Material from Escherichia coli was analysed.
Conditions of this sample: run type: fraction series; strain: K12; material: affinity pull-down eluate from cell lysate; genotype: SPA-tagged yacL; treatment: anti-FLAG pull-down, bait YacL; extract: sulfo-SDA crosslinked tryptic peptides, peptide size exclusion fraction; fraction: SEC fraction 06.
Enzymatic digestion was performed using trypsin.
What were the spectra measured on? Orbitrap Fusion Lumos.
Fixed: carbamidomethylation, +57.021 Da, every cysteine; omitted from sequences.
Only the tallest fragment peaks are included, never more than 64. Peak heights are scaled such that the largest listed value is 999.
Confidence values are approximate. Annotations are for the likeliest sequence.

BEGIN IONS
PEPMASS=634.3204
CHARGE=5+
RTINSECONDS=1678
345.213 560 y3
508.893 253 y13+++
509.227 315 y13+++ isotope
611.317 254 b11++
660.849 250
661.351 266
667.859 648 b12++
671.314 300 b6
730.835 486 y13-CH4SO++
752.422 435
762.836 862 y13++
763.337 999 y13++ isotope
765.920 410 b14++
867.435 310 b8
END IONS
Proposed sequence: TFAHVDPVKEPIPVIPTCHYM[+15.9949]M[+15.9949]GGIPTK
Reliability: 90%
Molecular formula: C143H223N35O40S3 | Share of listed intensity explained: 85%